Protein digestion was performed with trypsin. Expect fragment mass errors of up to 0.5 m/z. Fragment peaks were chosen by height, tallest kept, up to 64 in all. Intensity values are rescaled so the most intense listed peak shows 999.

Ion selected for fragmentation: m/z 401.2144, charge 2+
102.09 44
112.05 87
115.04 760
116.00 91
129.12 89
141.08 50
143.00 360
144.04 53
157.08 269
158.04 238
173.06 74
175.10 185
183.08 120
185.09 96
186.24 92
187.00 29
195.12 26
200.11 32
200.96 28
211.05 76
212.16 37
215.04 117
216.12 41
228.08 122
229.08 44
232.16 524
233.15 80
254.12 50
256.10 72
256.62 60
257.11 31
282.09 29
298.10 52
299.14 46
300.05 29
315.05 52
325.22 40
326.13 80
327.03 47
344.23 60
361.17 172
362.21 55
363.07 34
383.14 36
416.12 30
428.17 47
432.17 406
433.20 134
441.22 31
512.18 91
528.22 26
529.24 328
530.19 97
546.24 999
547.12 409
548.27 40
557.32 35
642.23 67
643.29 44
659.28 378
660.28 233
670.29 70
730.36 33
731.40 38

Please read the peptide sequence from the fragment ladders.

Neutral mass 800.414 Da (precursor m/z 401.2144, 2+).

Take water plus a proton (19.018) as the start and read the y series from the C-terminus:
y1 175.10: +156.08 = R
y2 232.16: +57.06 = G
y3 361.17: +129.01 = E
y4 432.17: +71.00 = A
y5 546.24: +114.07 = N
y6 659.28: +113.04 = L/I
y7 730.36: +71.08 = A
Between the last y ion and the whole peptide (MH+): 71.06 = A

b ladder from the N-terminus, baseline proton = 1.007:
b2 143.00: +141.99 = a mass that would fit A + A
b3 256.10: +113.10 = L/I
b5 441.22: +185.12 = a gap consistent with A + N, or G + K/Q
MH+ - H2O - last b ion: 342.19 = a gap consistent with R + W

The spectrum is assigned to AALNAEGR, calculated mass 800.414 Da. Note that the steps do not separate L from I.

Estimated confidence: firm
Annotation: 115.04 (a2), 143.00 (b2), 157.08 (y1-H2O), 175.10 (y1), 215.04 (y2-NH3), 228.08 (a3), 232.16 (y2), 256.10 (b3), 344.23 (y3-NH3), 361.17 (y3), 362.21 (y3 13C), 432.17 (y4), 433.20 (y4 13C), 441.22 (b5), 528.22 (y5-H2O), 529.24 (y5-NH3), 530.19 (y5-NH3 13C), 546.24 (y5), 547.12 (y5 13C), 659.28 (y6), 730.36 (y7)